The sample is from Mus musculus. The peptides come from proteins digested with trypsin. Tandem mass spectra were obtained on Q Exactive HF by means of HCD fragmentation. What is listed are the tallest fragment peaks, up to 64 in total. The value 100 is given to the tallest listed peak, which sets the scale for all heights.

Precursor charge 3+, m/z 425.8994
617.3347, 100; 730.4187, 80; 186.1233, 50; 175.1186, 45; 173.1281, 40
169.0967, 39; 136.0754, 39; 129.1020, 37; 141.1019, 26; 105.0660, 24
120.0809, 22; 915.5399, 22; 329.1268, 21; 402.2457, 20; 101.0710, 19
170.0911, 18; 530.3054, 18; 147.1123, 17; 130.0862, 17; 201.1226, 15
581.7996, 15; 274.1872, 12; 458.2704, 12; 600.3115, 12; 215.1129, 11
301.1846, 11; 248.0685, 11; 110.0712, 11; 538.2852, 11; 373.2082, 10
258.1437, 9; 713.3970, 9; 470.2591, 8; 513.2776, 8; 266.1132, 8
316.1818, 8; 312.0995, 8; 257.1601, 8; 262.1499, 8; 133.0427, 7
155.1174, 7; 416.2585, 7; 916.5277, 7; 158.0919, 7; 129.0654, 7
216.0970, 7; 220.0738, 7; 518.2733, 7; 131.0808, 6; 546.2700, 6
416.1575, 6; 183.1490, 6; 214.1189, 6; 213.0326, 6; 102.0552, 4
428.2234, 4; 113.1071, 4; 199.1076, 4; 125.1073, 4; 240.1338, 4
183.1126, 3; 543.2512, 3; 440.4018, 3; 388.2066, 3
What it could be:
1) LSC(cam)K(cam)ISQQVR (confidence 90%)
Modified residues: carbamidomethylation on C3 and carbamidomethylation on K4
Precursor error: -0.1 ppm
Intensity explained: 50%
Bond coverage: 9 of 9
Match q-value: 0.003
Protein: NACHT, LRR and PYD domains-containing protein 3 (Nlrp3, Q8R4B8)
Species: Mus musculus
Measured neutral mass: 1274.676 Da
Residues the ladder does not order: none
Ions assigned:
m/z 101.0710: immonium Q
m/z 133.0427: immonium C(cam)
m/z 158.0919: y1-NH3+
m/z 173.1281: a2+
m/z 175.1186: y1+
m/z 183.1126: b2-H2O+
m/z 201.1226: b2+
m/z 216.0970: internal SQ
m/z 220.0738: internal SC(cam)-CO
m/z 248.0685: internal SC(cam)
m/z 257.1601: y2-NH3+
m/z 274.1872: y2+
m/z 388.2066: y9+++
m/z 402.2457: y3+
m/z 458.2704: y7++
m/z 513.2776: y4-NH3+
m/z 518.2733: a4+
m/z 530.3054: y4+
m/z 538.2852: y8++
m/z 546.2700: b4+
m/z 581.7996: y9++
m/z 600.3115: y5-NH3+
m/z 617.3347: y5+
m/z 713.3970: y6-NH3+
m/z 730.4187: y6+
m/z 915.5399: y7+